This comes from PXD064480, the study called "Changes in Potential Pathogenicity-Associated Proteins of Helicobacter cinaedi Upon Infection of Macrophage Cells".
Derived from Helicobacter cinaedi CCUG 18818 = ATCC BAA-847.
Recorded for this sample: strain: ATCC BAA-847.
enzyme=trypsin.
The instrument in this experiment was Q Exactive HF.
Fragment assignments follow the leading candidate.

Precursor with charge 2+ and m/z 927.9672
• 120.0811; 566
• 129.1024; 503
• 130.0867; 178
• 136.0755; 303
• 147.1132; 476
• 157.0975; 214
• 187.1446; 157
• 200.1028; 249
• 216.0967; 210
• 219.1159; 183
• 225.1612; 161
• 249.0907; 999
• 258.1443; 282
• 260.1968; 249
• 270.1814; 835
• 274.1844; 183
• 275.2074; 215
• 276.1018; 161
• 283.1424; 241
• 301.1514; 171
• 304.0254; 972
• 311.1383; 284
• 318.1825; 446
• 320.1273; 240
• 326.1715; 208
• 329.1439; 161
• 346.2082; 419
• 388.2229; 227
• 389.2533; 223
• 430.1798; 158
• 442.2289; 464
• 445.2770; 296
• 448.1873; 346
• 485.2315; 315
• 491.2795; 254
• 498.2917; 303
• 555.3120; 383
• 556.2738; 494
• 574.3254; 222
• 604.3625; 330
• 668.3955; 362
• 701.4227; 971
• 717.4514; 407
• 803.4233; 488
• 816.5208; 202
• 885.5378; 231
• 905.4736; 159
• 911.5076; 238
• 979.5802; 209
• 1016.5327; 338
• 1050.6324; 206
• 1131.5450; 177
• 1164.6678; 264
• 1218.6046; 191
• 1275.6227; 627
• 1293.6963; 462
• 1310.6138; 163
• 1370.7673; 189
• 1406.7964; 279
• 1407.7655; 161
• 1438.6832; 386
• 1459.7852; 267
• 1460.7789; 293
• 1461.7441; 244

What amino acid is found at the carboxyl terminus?
Lysine (K)

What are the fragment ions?
y1 = 147.1132, y3 = 346.2082, y4 = 445.2770, y5 = 574.3254, y7 = 803.4233, y10 = 1016.5327, y12 = 1218.6046, y13 = 1275.6227, y14 = 1438.6832, b2 = 157.0975, b3 = 270.1814, y1-NH3 = 130.0867, y2-NH3 = 258.1443, a2 = 129.1024, int(GLF) = 318.1825, int(DGGV) = 329.1439, F immonium = 120.0811, Y immonium = 136.0755

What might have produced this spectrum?
VGLFYGSDGGVTQEVAQK
Probability correct: 99%
Probably co-isolated: M[+15.9949]TAQLENAYVLLTDKK [z=2] - b2 = 249.0907, y2 = 275.2074, b3 = 320.1273, b4 = 448.1873, y4 = 491.2795, y6 = 717.4514, y7 = 816.5208, y8 = 979.5802, y10 = 1164.6678, y12 = 1406.7964